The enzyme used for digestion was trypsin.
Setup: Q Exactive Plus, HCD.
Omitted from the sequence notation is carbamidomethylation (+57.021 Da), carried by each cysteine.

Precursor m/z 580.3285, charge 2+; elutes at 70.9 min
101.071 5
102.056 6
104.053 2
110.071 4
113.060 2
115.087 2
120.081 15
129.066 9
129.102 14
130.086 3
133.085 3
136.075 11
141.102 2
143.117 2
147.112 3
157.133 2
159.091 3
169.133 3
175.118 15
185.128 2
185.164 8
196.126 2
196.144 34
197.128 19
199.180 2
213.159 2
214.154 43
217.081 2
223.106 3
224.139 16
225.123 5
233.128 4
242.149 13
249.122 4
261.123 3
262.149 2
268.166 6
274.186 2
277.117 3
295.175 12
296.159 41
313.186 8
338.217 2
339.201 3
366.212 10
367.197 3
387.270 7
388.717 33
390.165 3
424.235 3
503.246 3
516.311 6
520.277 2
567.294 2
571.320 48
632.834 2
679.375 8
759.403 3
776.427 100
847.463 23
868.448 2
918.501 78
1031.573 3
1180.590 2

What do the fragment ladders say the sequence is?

The precursor ion (m/z 580.3285, charge 2+) has a neutral mass of 1158.642 Da.

The y ions, taken from the C-terminus, build up from water plus a proton (19.018):
y1 175.118: +156.100 = R
y2 274.186: +99.068 = V
y3 387.270: +113.084 = L/I
y4 516.311: +129.041 = E
y5 679.375: +163.064 = Y
y6 776.427: +97.052 = P
y7 847.463: +71.036 = A
y8 918.501: +71.038 = A
Subtracting the last y ion from MH+: 241.15 = possibly L/I + Q (order not shown)

From the N-terminus, the b series, with one proton (1.007) as its origin:
b2 242.149: +241.142 = possibly L/I + Q (order not shown)
b3 313.186: +71.037 = A

What the steps support is <241.142>AAPYELVR; they leave the rest open. L stands for leucine or isoleucine, which have the same mass.

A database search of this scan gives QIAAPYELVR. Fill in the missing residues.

241.142 = QI (calculated 241.143)
Peptide mass: 1158.640 Da (calculated).

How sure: almost certain
Fragment ions: 101.071 (a1), 102.056 (E immonium), 136.075 (Y immonium), 157.133 (internal-IA-CO), 175.118 (y1), 185.128 (internal-IA), 185.164 (internal-LV-CO), 213.159 (internal-LV), 214.154 (a2), 224.139 (b2-H2O), 225.123 (b2-NH3), 233.128 (internal-PY-CO), 242.149 (b2), 261.123 (internal-PY), 274.186 (y2), 295.175 (b3-H2O), 296.159 (b3-NH3), 313.186 (b3), 366.212 (b4-H2O), 367.197 (b4-NH3), 387.270 (y3), 388.717 (y6^2+), 390.165 (internal-PYE), 424.235 (y7^2+), 503.246 (internal-PYEL), 516.311 (y4), 571.320 (precursor-H2O^2+), 679.375 (y5), 759.403 (y6-NH3), 776.427 (y6), 847.463 (y7), 868.448 (b8-H2O), 918.501 (y8)